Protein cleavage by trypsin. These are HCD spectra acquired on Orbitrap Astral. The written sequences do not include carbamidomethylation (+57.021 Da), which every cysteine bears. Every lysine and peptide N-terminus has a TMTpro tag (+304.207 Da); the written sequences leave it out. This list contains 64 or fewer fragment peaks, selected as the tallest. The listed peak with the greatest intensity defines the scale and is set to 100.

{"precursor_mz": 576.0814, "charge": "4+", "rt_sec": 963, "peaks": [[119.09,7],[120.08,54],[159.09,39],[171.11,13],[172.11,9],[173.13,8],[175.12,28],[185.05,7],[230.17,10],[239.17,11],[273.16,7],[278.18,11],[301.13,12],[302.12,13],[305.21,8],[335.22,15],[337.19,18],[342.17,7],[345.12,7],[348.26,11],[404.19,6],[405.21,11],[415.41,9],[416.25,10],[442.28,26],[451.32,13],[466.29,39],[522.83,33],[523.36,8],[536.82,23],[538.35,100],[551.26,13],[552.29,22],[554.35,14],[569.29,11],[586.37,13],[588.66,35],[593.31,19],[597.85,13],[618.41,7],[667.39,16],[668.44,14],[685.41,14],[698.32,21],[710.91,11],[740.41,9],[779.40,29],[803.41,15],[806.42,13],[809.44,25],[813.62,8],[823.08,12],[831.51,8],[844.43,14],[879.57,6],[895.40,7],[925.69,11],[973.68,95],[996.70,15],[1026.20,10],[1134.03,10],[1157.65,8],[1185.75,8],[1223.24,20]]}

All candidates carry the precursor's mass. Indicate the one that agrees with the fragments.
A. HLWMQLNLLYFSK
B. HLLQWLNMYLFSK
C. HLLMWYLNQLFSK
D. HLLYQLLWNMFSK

D, that is, HLLYQLLWNMFSK. Matched b and y ions stand at 5 for A, 6 for B, 6 for C and 10 for D.

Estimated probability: 0.99
Annotated peaks: {"y2": 538.35, "imm F": 120.08, "imm W": 159.09, "b1": 442.28, "b6 2+": 536.82, "b3": 668.44, "y3": 685.41, "y1": 451.32, "b2 2+": 278.18, "LYQ internal": 405.21, "b4 2+": 416.25, "b7": 1185.75, "b4": 831.51, "cleaved tag": 305.21}